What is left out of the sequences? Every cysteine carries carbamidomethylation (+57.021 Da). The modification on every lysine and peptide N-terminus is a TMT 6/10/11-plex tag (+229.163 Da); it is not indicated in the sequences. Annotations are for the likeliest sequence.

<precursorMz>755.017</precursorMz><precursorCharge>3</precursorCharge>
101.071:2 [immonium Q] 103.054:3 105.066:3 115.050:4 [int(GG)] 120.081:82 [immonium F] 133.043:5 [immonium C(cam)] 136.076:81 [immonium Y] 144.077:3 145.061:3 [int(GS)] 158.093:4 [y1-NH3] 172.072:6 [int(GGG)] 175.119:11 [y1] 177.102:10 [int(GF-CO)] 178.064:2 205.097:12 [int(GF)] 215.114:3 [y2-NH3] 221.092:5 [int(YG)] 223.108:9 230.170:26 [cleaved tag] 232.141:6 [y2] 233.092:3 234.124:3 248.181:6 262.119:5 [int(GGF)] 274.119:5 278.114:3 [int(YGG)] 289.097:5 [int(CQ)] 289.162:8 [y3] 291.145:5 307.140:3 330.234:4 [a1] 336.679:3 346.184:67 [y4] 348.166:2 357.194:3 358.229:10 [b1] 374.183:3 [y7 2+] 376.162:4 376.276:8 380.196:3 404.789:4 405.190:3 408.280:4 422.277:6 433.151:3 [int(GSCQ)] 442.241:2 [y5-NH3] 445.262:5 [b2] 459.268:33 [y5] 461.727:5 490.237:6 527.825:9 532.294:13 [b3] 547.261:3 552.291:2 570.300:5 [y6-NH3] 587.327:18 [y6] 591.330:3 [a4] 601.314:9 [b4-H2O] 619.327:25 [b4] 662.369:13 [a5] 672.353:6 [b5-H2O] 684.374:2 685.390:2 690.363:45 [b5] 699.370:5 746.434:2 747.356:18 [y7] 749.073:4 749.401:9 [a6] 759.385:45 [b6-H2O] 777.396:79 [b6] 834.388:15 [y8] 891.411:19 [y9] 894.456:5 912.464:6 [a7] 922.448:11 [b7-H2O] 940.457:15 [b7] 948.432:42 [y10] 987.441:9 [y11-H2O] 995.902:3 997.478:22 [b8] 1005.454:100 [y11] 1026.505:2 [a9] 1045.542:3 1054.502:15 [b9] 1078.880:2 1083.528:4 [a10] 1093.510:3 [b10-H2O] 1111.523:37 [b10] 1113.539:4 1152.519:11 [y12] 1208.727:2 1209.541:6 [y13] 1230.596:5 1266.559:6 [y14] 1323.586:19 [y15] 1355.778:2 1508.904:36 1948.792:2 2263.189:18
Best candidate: QSSSASYGGGFGGGSCQLGGGR
How sure: 99%
Calculated mass: 2262.0286 Da; Bonds covered: 21 of 21; Protein match: Keratin, type I cytoskeletal 13 (KRT13, P13646); Position in protein: 6-27; Organism: Homo sapiens; Observed mass: 2262.029 Da; Peptide ends: one end was not made by the enzyme; Residues the ladder does not order: none

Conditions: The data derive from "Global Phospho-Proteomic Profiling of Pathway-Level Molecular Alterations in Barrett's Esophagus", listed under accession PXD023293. The sample was obtained from Homo sapiens. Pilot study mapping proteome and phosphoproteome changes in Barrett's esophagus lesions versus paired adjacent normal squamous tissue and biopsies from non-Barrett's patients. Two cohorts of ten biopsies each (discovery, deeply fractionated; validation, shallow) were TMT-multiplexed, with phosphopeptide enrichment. The sample: material: esophageal biopsy; multiplexed: Barrett's esophagus, paired adjacent normal and non-Barrett's control biopsies. Proteins were proteolysed with trypsin. Instrument | Q Exactive HF-X. Fragment m/z values are singly charged equivalents where a charge could be assigned, and as recorded otherwise.